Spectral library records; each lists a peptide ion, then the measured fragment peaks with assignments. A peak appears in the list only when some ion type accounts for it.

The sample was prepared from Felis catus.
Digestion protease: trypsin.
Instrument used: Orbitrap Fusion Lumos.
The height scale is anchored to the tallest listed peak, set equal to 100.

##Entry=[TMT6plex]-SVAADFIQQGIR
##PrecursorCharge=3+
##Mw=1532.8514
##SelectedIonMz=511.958
Mz:101.071 | rel:4 | annotation:Imm-Q / Mz:120.080 | rel:43 | annotation:Imm-F / Mz:158.092 | rel:3 | annotation:y1-NH3 / Mz:175.118 | rel:13 | annotation:y1 / Mz:230.169 | rel:17 | annotation:cleaved tag
Mz:271.175 | rel:3 | annotation:y2-NH3 / Mz:317.202 | rel:5 | annotation:b1 / Mz:345.223 | rel:13 | annotation:y3 / Mz:388.277 | rel:3 | annotation:a2 / Mz:416.269 | rel:10 | annotation:b2
Mz:456.255 | rel:3 | annotation:y4-NH3 / Mz:473.282 | rel:21 | annotation:y4 / Mz:487.306 | rel:23 | annotation:b3 / Mz:558.342 | rel:14 | annotation:b4 / Mz:584.314 | rel:18 | annotation:y5-NH3
Mz:601.340 | rel:60 | annotation:y5 / Mz:673.369 | rel:100 | annotation:b5 / Mz:714.423 | rel:15 | annotation:y6 / Mz:792.441 | rel:10 | annotation:a6 / Mz:820.437 | rel:47 | annotation:b6
Mz:861.489 | rel:6 | annotation:y7 / Mz:933.521 | rel:5 | annotation:b7 / Mz:976.522 | rel:3 | annotation:y8
ID confidence: 99%

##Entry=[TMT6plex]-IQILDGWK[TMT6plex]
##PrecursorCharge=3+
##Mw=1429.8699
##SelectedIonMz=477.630
Mz:101.071 | rel:4 | annotation:Imm-Q / Mz:159.091 | rel:18 | annotation:Imm-W / Mz:230.170 | rel:48 | annotation:cleaved tag / Mz:273.167 | rel:8 | annotation:y2-NH3++ / Mz:315.259 | rel:6 | annotation:a1
Mz:343.253 | rel:23 | annotation:b1 / Mz:376.275 | rel:100 | annotation:y1 / Mz:471.311 | rel:89 | annotation:b2 / Mz:556.401 | rel:18 | annotation:a3 / Mz:562.348 | rel:12 | annotation:y2
Mz:584.395 | rel:46 | annotation:b3 / Mz:619.374 | rel:26 | annotation:y3 / Mz:697.479 | rel:7 | annotation:b4 / Mz:734.400 | rel:29 | annotation:y4 / Mz:812.500 | rel:10 | annotation:b5
Mz:869.529 | rel:6 | annotation:b6
ID confidence: 99%